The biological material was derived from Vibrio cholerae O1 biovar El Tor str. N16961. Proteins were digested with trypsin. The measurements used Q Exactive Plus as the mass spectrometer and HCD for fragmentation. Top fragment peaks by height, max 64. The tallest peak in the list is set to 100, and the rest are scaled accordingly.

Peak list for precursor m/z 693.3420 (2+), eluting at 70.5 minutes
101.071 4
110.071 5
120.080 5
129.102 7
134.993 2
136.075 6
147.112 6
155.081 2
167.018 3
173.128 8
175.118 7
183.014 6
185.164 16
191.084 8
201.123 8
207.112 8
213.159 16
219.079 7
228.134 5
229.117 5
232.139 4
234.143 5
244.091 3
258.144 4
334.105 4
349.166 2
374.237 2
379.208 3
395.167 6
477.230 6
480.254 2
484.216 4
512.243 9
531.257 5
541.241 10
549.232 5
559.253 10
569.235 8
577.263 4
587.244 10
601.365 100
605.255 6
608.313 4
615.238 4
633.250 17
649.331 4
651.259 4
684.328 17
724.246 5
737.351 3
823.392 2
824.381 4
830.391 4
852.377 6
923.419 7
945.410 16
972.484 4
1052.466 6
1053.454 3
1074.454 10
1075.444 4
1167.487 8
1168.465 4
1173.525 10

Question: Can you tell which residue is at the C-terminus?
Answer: Lysine (K)

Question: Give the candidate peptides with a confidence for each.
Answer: LVVEN[+0.9840]GSYTSTSK
Conf.: confident, 99%

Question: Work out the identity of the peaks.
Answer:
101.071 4 unknown
110.071 5 unknown
120.080 5 unknown
129.102 7 y1-H2O
134.993 2 unknown
136.075 6 imm Y
147.112 6 y1
155.081 2 unknown
167.018 3 unknown
173.128 8 unknown
175.118 7 unknown
183.014 6 unknown
185.164 16 a2
191.084 8 unknown
201.123 8 unknown
207.112 8 unknown
213.159 16 b2
219.079 7 unknown
228.134 5 unknown
229.117 5 unknown
232.139 4 unknown
234.143 5 y2
244.091 3 unknown
258.144 4 unknown
334.105 4 unknown
349.166 2 unknown
374.237 2 unknown
379.208 3 unknown
395.167 6 unknown
477.230 6 unknown
480.254 2 unknown
484.216 4 unknown
512.243 9 unknown
531.257 5 unknown
541.241 10 unknown
549.232 5 unknown
559.253 10 unknown
569.235 8 unknown
577.263 4 unknown
587.244 10 unknown
601.365 100 unknown
605.255 6 unknown
608.313 4 unknown
615.238 4 unknown
633.250 17 unknown
649.331 4 unknown
651.259 4 unknown
684.328 17 prec-H2O++
724.246 5 unknown
737.351 3 unknown
823.392 2 unknown
824.381 4 unknown
830.391 4 y8
852.377 6 unknown
923.419 7 unknown
945.410 16 y9
972.484 4 unknown
1052.466 6 unknown
1053.454 3 unknown
1074.454 10 y10
1075.444 4 unknown
1167.487 8 unknown
1168.465 4 unknown
1173.525 10 y11

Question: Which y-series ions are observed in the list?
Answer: y1, y2, y8, y9, y10 and y11.

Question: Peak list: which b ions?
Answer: b2.

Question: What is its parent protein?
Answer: Transcriptional regulator, LysR family (VC_1049, Q9KT56), residues 19 to 31.